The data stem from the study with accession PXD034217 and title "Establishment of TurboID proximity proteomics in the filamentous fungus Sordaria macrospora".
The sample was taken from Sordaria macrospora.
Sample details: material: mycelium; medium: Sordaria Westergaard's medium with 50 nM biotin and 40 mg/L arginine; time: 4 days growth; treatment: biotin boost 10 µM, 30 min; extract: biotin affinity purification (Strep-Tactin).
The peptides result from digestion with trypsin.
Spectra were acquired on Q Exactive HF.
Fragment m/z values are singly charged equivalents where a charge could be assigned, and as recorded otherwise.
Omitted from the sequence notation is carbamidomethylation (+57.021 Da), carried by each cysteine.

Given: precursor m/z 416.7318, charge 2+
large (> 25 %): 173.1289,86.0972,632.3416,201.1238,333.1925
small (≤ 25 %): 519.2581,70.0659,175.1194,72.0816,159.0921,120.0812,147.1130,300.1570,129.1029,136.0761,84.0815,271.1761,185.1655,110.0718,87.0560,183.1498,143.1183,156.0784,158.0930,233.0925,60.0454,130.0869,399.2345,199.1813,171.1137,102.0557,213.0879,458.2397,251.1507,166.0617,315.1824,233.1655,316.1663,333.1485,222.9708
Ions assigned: {"a1": 60.0454, "imm(K-NH3)": 84.0815, "imm(L/I)": 86.0972, "imm(E)": 102.0557, "y1-H2O": 129.1029, "y1-NH3": 130.0869, "int LG-CO": 143.1183, "y1": 147.1130, "imm(W)": 159.0921, "int LG": 171.1137, "a2": 173.1289, "b2": 201.1238, "int LGE": 300.1570, "y2-H2O": 315.1824, "y2-NH3": 316.1663, "y2": 333.1925, "y4": 519.2581, "y5": 632.3416}
Interpretation: SLLGEWK
Confidence in the match: 0.95
Molecular formula: C39H61N9O11
Mass error: -0.0 ppm
Explained intensity: 72%
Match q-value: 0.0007
Protein: DUF6314 domain-containing protein (SMACR_01467, A0A8S8ZS00)
Residues: 514-520
Organism: Sordaria macrospora
Observed mass: 831.449 Da